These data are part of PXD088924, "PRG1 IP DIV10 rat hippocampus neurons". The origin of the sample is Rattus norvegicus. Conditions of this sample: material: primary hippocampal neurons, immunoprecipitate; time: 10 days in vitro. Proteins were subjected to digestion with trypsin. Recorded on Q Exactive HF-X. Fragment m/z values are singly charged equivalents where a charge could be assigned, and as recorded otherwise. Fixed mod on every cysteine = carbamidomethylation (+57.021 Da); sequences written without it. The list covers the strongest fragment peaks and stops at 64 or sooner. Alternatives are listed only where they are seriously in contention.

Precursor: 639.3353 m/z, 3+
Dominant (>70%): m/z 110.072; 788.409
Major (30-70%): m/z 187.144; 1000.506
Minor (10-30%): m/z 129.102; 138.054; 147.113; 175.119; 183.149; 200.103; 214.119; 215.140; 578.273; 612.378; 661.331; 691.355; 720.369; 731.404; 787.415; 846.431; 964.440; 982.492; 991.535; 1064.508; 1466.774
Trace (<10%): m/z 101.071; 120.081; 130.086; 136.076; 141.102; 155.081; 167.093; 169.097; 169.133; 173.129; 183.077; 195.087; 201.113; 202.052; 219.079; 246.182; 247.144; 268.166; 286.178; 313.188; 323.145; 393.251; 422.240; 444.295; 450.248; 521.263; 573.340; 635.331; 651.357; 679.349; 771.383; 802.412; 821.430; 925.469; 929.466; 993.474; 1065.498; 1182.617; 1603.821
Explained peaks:
- immonium H, 110.072
- int HG-28, 167.093
- y1, 175.119
- int HG, 195.087
- b2, 214.119
- int MS, 219.079
- int PIG, 268.166
- b3, 313.188
- int HGGA, 323.145
- b4, 450.248
- y6, 578.273
- b7, 635.331
- y7, 691.355
- y8-17, 771.383
- y8, 788.409
- y17^2, 802.412
- b9, 821.430
- y9, 925.469
- y10, 982.492
- b11, 991.535
- y12, 1182.617
- y17, 1603.821
Proposed peptide: VNVHGGAVSLGHPIGMSGAR (secure, 99%)
Modifications: none; Formula: C81H134N28O24S; Precursor mass error: -0.3 ppm; Bond coverage: 12 of 19; Source protein: Acetyl-CoA acetyltransferase, mitochondrial (Acat1, P17764); Organism: Rattus norvegicus; Stretches of unproven order: V1-N2, G5-A7, G15-A19